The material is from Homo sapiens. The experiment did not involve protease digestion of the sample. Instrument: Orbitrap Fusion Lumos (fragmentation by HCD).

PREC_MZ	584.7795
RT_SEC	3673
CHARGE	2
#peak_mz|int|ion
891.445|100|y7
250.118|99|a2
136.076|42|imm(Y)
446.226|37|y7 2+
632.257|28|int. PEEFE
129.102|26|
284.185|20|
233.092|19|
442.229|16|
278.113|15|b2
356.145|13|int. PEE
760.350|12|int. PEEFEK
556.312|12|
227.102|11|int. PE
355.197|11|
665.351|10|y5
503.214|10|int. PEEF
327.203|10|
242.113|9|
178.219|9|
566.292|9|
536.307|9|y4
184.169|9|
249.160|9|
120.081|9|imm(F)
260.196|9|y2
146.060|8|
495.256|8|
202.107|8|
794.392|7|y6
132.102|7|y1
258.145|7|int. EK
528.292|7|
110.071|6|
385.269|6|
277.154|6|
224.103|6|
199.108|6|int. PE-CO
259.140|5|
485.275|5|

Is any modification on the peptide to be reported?
No reportable modification.

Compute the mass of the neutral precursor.
(m/z − 1.00728) × 2 = 1167.544 Da.

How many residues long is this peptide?
Residue count: 9.

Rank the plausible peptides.
NYPEEFEKL, confident, 99%

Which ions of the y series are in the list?
y1, y2, y4, y5, y6 and y7.

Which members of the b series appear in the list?
b2.